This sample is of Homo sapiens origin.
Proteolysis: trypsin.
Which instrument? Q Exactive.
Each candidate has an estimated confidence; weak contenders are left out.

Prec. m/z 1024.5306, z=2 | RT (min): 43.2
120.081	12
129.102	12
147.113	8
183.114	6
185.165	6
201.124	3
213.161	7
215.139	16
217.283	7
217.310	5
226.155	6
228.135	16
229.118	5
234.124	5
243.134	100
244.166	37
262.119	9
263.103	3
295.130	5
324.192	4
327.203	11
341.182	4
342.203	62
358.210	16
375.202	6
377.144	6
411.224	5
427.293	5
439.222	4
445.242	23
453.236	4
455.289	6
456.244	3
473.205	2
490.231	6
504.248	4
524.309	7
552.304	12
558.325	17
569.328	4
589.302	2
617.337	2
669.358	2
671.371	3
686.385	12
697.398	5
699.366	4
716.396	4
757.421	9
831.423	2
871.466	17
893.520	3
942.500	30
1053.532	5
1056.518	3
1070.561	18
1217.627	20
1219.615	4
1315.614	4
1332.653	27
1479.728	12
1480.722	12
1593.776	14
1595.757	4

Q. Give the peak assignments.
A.
* 120.081 = F immonium
* 129.102 = y1-H2O
* 147.113 = y1
* 183.114 = internal LS-H2O
* 185.165 = internal VL-CO
* 201.124 = internal LS
* 213.161 = internal VL
* 215.139 = a2
* 226.155 = y2-H2O
* 228.135 = internal LN
* 229.118 = internal EV
* 234.124 = internal NF-CO
* 243.134 = b2
* 244.166 = y2
* 262.119 = internal NF
* 263.103 = internal FD
* 324.192 = b3-H2O
* 327.203 = internal VLN
* 341.182 = y3-NH3
* 342.203 = b3
* 358.210 = y3
* 375.202 = internal LNF
* 377.144 = internal NFD
* 427.293 = a4
* 445.242 = y4
* 455.289 = b4
* 456.244 = internal EVLN
* 490.231 = internal LNFD
* 552.304 = b5-NH3
* 558.325 = y5
* 569.328 = b5
* 669.358 = y6-NH3
* 686.385 = y6
* 699.366 = b6-NH3
* 716.396 = b6
* 757.421 = y7
* 831.423 = b7
* 871.466 = y8
* 942.500 = y9
* 1053.532 = y10-NH3
* 1070.561 = y10
* 1217.627 = y11
* 1332.653 = y12
* 1479.728 = y13
* 1480.722 = y13 isotope
* 1593.776 = y14

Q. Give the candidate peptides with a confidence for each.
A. LEVLNFDFQANAQLSNPK (confidence 0.99)